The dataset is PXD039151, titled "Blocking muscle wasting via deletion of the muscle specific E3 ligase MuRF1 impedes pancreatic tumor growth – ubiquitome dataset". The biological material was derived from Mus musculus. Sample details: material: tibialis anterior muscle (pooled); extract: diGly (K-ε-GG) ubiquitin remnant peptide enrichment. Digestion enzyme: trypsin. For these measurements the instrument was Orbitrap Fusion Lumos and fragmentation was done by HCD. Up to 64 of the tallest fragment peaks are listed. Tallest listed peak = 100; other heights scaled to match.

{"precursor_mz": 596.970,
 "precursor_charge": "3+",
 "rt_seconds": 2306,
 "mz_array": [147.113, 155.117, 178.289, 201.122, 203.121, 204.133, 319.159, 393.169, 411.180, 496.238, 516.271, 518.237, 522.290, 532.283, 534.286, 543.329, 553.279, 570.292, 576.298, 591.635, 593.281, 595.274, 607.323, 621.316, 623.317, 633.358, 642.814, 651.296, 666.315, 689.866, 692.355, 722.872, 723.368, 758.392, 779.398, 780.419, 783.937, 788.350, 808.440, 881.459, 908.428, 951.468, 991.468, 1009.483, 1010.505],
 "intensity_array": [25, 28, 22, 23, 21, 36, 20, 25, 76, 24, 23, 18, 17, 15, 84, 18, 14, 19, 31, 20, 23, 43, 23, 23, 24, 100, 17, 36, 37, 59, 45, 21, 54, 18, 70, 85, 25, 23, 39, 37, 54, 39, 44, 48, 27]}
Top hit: C[Carbamidomethyl]LHPLASETFVSKDGK
Confidence: firm, 99%
Other candidates: nothing close
Calculated mass: 1787.8876 Da
Share of listed intensity explained: 59%
Cleavages seen: 12 of 15
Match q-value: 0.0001
Organism: Mus musculus
Neutral mass: 1787.888 Da
Order taken from the database: C1-L2, P4-L5, S12-K13
Matched peaks: 147.113 -> y1 | 204.133 -> y2 | 319.159 -> y3 | 393.169 -> b3-H2O | 411.180 -> b3 | 496.238 -> b9-H2O^2 | 516.271 -> y5-H2O | 534.286 -> y5 | 621.316 -> b5 | 633.358 -> y6 | 689.866 -> y13^2 | 692.355 -> b6 | 758.392 -> y14^2 | 779.398 -> b7 | 780.419 -> y7 | 881.459 -> y8 | 908.428 -> b8 | 991.468 -> b9-H2O | 1009.483 -> b9 | 1010.505 -> y9